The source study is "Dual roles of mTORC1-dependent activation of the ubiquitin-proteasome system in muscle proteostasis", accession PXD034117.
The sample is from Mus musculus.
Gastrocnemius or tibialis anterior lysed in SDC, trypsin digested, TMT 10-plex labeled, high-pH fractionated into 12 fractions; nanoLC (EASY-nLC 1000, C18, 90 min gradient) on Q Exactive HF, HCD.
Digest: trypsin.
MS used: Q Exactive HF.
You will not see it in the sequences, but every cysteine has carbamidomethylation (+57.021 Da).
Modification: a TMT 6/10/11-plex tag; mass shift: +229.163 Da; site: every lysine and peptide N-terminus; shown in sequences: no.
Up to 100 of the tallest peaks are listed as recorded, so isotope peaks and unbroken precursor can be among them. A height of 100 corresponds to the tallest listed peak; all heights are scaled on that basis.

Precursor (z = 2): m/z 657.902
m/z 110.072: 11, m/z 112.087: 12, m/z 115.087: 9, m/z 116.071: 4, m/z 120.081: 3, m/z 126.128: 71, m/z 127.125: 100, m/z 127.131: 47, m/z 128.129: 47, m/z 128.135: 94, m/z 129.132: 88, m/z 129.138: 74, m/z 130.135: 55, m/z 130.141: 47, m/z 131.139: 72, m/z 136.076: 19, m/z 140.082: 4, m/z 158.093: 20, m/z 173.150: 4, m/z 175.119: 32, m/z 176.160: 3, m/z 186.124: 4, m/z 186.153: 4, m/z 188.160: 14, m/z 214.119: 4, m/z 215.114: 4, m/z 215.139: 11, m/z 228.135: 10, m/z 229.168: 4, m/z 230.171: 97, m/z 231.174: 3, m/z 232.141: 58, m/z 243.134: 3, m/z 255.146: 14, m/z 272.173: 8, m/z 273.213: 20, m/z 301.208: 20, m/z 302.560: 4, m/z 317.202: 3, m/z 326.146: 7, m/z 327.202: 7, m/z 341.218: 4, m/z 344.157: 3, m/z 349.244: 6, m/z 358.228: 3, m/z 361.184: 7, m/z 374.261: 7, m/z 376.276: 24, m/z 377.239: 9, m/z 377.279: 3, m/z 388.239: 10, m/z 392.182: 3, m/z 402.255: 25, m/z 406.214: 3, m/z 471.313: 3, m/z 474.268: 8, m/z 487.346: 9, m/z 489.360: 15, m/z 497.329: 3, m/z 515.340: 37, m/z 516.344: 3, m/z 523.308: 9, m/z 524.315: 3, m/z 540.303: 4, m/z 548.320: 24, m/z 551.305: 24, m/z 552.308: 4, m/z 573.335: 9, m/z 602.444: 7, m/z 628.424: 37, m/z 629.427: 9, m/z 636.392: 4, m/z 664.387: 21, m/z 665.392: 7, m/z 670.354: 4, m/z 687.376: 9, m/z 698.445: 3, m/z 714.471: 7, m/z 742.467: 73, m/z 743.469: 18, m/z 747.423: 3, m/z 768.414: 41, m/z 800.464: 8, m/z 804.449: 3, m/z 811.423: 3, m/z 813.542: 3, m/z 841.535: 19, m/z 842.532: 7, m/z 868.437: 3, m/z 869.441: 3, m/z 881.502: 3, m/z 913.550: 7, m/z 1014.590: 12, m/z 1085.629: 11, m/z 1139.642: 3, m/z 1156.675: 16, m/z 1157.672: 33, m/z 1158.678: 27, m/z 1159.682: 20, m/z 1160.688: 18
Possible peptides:
1. ATLLNVLEGR, near certain
Modifications: only the fixed ones | Calculated mass: 1313.7870 Da | Share of listed intensity explained: 73% | Bonds covered: 9 of 9 | Protein: Obscurin (Obscn, A2AAJ9) | Species: Mus musculus | Observed mass: 1313.789 Da | Order taken from the database: none
Peak assignments: tag reporter (127.125) | whole tag (230.171) | tag reporter (128.135) | tag reporter (129.132) | tag reporter (129.138) | b5 (742.467) | tag reporter (131.139) | tag reporter (126.128) | y2 (232.141) | tag reporter (130.135) | tag reporter (127.131) | tag reporter (128.129) | tag reporter (130.141) | b3 (515.340) | b4 (628.424) | y1 (175.119) | b2 (402.255) | a1 (273.213) | b1 (301.208) | y1-NH3 (158.093) | b6 (841.535) | b5 M+1 (743.469) | y9 (1014.590) | immonium R-NH3 (112.087) | TL internal (215.139) | LN internal (228.135) | b4 M+1 (629.427) | y6 (687.376) | y5 (573.335) | a3 (487.346) | y4 (474.268) | y7 (800.464) | a2 (374.261) | LNV internal (327.202) | a5 (714.471) | y8 (913.550) | b6 M+1 (842.532) | y3 (361.184) | y2-NH3 (215.114) | NV internal (214.119) | y6-NH3 (670.354) | NV-CO internal (186.124) | LLN internal (341.218) | y3-NH3 (344.157) | b3 M+1 (516.344) | whole tag M+1 (231.174) | b3-H2O (497.329) | LE internal (243.134) | a6 (813.542)
Apparently also in the isolation window: SAYLM(+15.99)GLNSADLLK, 3+, precursor 657.37. Ions: y1 (376.276) | b2 (388.239) | y2 (489.360) | b3 (551.305) | y3 (602.444) | b4 (664.387) | b5 (811.423) | y9 (1159.682)